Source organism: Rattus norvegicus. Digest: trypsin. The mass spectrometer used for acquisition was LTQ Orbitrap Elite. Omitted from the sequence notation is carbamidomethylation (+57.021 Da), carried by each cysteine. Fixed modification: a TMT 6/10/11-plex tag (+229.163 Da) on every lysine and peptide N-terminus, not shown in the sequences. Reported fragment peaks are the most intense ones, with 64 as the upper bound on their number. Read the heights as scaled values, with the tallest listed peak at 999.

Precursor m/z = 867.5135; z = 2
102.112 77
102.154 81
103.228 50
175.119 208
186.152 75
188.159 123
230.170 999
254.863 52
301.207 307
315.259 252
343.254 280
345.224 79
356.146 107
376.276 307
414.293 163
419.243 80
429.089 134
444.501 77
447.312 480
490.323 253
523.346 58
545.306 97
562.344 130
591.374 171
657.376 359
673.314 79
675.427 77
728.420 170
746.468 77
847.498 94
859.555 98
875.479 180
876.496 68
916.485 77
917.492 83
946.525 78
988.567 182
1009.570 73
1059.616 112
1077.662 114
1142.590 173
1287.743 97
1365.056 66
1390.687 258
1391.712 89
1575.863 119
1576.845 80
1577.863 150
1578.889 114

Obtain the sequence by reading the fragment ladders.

Neutral precursor mass: 1733.012 Da, from m/z 867.5135 at charge 2+.

We read the y series from the C-terminus, starting from water plus a proton (19.018):
y1 376.276: +357.258 = K(+229.16)
y2 447.312: +71.036 = A
y3 562.344: +115.032 = D
y4 675.427: +113.083 = L/I
y5 746.468: +71.041 = A
y6 859.555: +113.087 = L/I
y8 1077.662: +218.107 = a gap that may be A + F (this step gives no order)
Interval from the last y ion to the full peptide (MH+): 656.36 = residues not identified by this step

b series, N-terminal end first, starting from the mass of a proton (1.007):
b1 301.207: +300.200 = A with the terminal +229.16
b2 414.293: +113.086 = L/I
b4 657.376: +243.083 = a gap that may be D + Q, or E + N, or G + W (this step gives no order)
b5 728.420: +71.044 = A
b6 875.479: +147.059 = F
b7 988.567: +113.088 = L/I
b8 1059.616: +71.049 = A

From these steps alone: AL[243.083]AFLALDAK. Leu and Ile weigh the same, so both are written L.

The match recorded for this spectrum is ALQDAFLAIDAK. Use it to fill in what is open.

QD weighs 243.086, for the gap of 243.083.
The whole peptide comes to 1733.013 Da, against 1733.012 measured.

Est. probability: 99%
Matched peaks:
  230.17 cleaved tag
  301.21 b1
  376.28 y1
  414.29 b2
  447.31 y2
  545.31 y3-NH3
  562.34 y3
  657.38 b4
  675.43 y4
  728.42 b5
  746.47 y5
  859.56 y6
  875.48 b6
  988.57 b7
  1059.62 b8
  1077.66 y8